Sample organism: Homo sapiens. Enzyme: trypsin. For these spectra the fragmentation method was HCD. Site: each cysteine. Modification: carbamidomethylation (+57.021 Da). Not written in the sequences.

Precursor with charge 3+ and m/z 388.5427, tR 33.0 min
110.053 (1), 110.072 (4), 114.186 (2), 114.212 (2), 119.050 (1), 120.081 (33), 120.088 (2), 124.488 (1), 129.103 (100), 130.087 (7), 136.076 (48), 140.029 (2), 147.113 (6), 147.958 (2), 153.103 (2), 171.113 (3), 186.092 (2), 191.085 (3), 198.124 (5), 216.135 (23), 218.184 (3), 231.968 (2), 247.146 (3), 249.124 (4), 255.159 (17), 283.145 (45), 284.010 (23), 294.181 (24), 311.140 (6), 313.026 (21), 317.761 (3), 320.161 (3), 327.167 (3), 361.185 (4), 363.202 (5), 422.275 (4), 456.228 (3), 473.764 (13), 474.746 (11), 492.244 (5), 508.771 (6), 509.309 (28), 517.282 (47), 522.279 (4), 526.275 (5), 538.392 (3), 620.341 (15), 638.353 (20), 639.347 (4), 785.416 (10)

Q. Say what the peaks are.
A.
  147.113 y1
  294.181 y2
  422.275 y3
  509.309 y4
  255.159 y4^2+
  638.353 y5
  785.416 y6
  474.746 y7^2+
  216.135 b2
  129.103 y1-18
  130.087 y1-17
  620.341 y5-18
  198.124 b2-18
  361.185 b3-18
  283.145 YF-28 internal
  311.140 YF internal
  363.202 SKF internal
  492.244 FESK internal
  120.081 F immonium
  136.076 Y immonium

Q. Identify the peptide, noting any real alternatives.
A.
1) SKYFESKFK - 99%

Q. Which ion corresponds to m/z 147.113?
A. m/z 147.113 is labelled y1, which refers to the last residue (K), charge 1+.